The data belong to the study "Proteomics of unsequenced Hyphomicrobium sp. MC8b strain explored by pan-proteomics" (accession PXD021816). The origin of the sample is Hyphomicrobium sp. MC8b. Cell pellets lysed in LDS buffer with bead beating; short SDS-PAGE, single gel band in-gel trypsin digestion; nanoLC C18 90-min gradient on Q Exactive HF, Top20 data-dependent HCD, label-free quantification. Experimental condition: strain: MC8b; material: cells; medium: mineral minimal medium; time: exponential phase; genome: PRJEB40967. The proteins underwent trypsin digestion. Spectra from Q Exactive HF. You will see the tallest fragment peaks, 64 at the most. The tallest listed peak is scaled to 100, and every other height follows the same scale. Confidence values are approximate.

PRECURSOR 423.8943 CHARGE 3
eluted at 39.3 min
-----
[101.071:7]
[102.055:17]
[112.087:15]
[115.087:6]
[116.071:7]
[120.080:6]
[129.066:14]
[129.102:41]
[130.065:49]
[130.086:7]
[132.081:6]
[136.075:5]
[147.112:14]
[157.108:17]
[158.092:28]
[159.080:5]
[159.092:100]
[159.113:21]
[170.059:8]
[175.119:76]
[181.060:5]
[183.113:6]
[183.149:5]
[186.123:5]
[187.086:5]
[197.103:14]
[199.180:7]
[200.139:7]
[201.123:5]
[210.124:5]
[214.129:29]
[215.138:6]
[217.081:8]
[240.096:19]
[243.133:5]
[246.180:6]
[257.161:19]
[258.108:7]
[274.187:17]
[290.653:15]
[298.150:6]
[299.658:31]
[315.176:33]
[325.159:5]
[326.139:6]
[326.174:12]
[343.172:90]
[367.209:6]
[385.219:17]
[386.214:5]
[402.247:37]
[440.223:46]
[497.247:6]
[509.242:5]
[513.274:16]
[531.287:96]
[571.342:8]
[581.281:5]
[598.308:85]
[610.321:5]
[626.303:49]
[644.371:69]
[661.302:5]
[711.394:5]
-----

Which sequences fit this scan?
{"RGEPWLEQVR": 0.99}

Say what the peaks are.
101.071	immonium Q
102.055	immonium E
112.087	immonium R-NH3
157.108	y1-H2O
158.092	y1-NH3
159.092	immonium W
175.119	y1
197.103	b2-NH3
214.129	b2
215.138	internal LE-CO
240.096	internal EQ-H2O
243.133	internal LE
257.161	y2-NH3
258.108	internal EQ
274.187	y2
315.176	a3
325.159	b3-H2O
343.172	b3
385.219	y3-NH3
402.247	y3
440.223	b4
513.274	y4-H2O
531.287	y4
598.308	a5
626.303	b5
644.371	y5

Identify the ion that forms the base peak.
m/z 159.092 is labelled immonium W, which refers to the immonium ion of tryptophan.

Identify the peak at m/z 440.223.
For m/z 440.223, the assignment is b4: the first 4 residues (RGEP), charge 1+.

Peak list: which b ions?
b2, b3, b4 and b5.

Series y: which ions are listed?
y1, y2, y3, y4 and y5.